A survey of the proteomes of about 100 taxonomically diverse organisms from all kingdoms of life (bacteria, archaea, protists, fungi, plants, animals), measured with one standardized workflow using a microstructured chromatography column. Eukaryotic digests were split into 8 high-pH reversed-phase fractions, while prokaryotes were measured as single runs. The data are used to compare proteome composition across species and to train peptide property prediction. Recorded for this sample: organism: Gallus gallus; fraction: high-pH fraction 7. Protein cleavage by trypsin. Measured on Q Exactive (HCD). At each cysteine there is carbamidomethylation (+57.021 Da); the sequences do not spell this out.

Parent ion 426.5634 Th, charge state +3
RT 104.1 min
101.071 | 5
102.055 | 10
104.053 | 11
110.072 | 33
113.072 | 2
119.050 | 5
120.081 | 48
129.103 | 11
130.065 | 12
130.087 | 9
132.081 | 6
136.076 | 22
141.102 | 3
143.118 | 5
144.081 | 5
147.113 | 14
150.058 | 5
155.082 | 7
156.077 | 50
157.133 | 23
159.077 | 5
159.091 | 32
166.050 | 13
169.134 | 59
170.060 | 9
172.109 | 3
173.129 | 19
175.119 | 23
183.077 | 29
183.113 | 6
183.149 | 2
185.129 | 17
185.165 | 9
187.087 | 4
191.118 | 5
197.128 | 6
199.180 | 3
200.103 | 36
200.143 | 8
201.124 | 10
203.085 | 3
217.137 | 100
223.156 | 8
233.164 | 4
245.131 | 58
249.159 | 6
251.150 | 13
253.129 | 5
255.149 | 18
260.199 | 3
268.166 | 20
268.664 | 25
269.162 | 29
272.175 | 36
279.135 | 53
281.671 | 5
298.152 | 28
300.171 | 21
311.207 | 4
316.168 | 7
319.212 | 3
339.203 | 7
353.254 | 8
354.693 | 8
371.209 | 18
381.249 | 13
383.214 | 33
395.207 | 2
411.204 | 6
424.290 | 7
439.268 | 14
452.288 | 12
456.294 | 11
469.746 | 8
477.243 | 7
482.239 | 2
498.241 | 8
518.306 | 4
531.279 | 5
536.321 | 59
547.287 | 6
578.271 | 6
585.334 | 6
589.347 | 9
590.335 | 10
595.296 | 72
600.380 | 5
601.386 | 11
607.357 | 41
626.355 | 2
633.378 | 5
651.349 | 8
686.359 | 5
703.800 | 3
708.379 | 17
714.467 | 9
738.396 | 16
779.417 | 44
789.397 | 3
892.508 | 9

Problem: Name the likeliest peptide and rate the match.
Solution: AQWLALPDHAR
How sure: firm, 99%

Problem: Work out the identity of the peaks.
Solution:
595.30,y5
779.42,y7
200.10,b2
383.21,y3
110.07,immonium H
159.09,immonium W
183.08,b2-17
298.15,y5(2+)
175.12,y1
371.21,int(WLA)
708.38,y6
892.51,y8
498.24,y4
354.69,y6(2+)
578.27,y5-17
101.07,immonium Q
531.28,y9-17(2+)
172.11,a2
482.24,b4-17